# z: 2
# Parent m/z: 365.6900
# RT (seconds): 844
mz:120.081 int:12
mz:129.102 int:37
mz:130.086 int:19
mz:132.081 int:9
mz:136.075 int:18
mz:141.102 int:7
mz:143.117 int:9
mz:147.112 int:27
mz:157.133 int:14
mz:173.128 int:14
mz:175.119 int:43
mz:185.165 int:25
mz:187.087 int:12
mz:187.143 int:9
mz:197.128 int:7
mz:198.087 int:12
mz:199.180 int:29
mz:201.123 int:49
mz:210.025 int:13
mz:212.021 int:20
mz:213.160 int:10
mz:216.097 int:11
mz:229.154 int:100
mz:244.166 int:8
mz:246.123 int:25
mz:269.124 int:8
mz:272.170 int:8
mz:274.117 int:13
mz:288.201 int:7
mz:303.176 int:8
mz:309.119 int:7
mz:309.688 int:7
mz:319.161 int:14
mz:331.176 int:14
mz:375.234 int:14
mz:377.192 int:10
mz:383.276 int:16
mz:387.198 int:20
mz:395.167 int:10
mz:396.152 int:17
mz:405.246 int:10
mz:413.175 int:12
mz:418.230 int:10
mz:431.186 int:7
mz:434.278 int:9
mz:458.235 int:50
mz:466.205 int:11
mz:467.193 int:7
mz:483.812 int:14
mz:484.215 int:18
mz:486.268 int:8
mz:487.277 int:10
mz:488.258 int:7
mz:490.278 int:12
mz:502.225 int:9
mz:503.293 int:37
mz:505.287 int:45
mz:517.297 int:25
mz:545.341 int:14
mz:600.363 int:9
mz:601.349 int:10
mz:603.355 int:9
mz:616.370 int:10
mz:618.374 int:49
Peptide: QSQSAPL - likely
Peak assignments:
y_2 229.154
b_5-H2O 484.215
b_4-H2O 413.175
b_2-H2O 198.087
b_2 216.097
b_5 502.225
b_4 431.186

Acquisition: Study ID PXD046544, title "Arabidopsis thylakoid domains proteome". The sample comes from Arabidopsis thaliana. Proteins were digested with trypsin. Mass spectrometer: Q Exactive. Fragmentation method: HCD.